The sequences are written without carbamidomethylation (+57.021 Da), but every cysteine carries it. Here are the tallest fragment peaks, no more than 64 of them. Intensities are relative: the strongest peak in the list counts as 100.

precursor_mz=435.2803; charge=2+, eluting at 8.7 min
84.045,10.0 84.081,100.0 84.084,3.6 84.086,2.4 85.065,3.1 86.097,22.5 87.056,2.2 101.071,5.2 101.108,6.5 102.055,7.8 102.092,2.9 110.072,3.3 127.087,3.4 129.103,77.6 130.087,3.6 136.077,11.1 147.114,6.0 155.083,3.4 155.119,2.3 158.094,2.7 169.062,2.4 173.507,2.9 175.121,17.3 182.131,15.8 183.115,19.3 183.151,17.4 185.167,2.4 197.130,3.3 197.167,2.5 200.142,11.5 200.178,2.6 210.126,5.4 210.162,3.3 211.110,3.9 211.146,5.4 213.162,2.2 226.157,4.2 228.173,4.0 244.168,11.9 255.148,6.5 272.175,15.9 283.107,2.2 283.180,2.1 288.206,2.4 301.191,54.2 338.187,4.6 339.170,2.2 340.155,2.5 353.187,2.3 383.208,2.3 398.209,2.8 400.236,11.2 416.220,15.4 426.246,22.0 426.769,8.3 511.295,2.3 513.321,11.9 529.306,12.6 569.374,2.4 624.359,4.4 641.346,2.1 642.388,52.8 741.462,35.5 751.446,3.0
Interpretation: KVLIDGPK, confident, 99%
Modified residues: none
Molecular formula: C40H72N10O11
Theoretical neutral mass: 868.5382 Da
Error: +9.0 ppm
Order not fixed by the main ion series: none
Ion assignments: 84.08 K-17 immonium, 86.10 L/I immonium, 101.11 a_1, 129.10 y_1-18, 130.09 y_1-17, 147.11 y_1, 200.18 a_2, 210.16 b_2-18, 211.15 b_2-17, 226.16 y_2-18, 228.17 b_2, 244.17 y_2, 283.18 y_3-18, 301.19 y_3, 398.21 y_4-18, 416.22 y_4, 426.77 precursor-17^2, 511.30 y_5-18, 529.31 y_5, 569.37 b_5, 642.39 y_6, 741.46 y_7

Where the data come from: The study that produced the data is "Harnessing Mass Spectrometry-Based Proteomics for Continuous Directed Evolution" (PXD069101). The sample was taken from Saccharomyces cerevisiae. Yeast OrthoRep populations carrying the Arabidopsis methionine synthases AtMS1 or AtMS2 were continuously evolved under rising selenomethionine in methionine-free medium. Label-free untargeted proteomics compared evolved with unevolved (starter) populations of each enzyme to assess target enzyme abundance and host methionine metabolic adaptation. Recorded for this sample: method: nano C18 LC, Orbitrap Fusion DDA, label-free. Digestion of the proteins employed trypsin. Fragmentation was carried out by HCD.